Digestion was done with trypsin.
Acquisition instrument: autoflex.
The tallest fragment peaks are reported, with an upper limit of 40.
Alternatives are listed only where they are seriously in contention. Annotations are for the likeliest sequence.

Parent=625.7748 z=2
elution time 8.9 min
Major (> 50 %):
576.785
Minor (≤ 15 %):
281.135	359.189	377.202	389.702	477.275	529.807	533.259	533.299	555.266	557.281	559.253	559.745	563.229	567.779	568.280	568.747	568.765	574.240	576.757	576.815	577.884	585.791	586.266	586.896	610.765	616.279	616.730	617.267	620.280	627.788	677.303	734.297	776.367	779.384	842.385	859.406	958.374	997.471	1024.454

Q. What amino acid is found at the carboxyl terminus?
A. R, that is, arginine.

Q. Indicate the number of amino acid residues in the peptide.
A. The peptide is 11 residues long.

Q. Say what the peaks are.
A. 576.79 = precursor-H3PO4 2+; 776.37 = y8; 377.20 = y3; 859.41 = y9-H3PO4; 677.30 = y7; 617.27 = precursor-NH3 2+; 620.28 = y6; 574.24 = b4; 533.30 = b5-H3PO4

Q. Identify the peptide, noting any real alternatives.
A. RHT[+79.9663]VGGGEMAR
Posterior probability: 99%

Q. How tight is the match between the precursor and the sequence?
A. Expected m/z 625.7766; deviation -2.9 ppm.